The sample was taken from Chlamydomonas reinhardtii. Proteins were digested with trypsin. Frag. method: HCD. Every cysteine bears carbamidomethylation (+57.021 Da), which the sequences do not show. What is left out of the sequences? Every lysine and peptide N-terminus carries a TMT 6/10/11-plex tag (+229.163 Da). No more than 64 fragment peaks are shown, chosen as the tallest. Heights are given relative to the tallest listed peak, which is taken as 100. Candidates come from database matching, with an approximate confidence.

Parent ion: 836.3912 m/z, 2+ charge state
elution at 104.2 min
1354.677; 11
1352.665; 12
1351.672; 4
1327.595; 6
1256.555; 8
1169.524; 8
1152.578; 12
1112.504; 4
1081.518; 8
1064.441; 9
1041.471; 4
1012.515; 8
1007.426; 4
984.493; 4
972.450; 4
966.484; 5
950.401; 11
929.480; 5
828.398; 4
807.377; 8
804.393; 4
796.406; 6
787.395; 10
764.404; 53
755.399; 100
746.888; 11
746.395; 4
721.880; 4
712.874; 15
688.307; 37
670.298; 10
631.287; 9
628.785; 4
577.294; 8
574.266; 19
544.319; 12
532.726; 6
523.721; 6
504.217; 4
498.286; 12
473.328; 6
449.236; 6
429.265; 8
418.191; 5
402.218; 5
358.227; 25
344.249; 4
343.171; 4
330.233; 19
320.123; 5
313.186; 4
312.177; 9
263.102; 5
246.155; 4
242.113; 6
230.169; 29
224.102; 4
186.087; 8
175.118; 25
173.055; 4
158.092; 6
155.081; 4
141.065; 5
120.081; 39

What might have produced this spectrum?
QAS(+79.97)M(+15.99)QQELANAR (very high)

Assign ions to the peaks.
intact tag 230.169 | y1 175.118 | b1 358.227 | a1 330.233 | b3-98 498.286 | y5 544.319 | parent-98^2+ 787.395 | b2 429.265 | y9-64 1012.515 | y1-17 158.092 | y8 929.480 | parent-64^2+ 804.393 | y3-17 343.171 | y2 246.155

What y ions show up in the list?
y1, y2, y5 and y8.

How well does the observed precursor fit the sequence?
m/z calculated: 836.3898. Resulting error: +1.7 ppm.

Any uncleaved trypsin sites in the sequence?
No, none.